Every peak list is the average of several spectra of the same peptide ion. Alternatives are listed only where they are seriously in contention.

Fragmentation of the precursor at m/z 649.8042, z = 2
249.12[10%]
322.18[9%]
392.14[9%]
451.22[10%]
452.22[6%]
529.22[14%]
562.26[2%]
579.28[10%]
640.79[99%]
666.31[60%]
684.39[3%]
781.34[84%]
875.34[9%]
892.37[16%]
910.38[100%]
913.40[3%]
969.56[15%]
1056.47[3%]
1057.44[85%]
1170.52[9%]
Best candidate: QLFEDSQEFR
Estimated confidence: 0.99
PTMs: none
Chemical formula: C57H83N15O20
Theoretical neutral mass: 1297.5939 Da
Bond coverage: 8 of 9
Fragment ions: {"y2": 322.18, "y3": 451.22, "y4": 579.28, "y5": 666.31, "y6": 781.34, "y7": 910.38, "y8": 1057.44, "y8++": 529.22, "y9": 1170.52, "y4-NH3": 562.26, "y7-H2O": 892.37, "parent-H2O++": 640.79, "int FED": 392.14}

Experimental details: The sample comes from Zea mays. Acquired with CID fragmentation.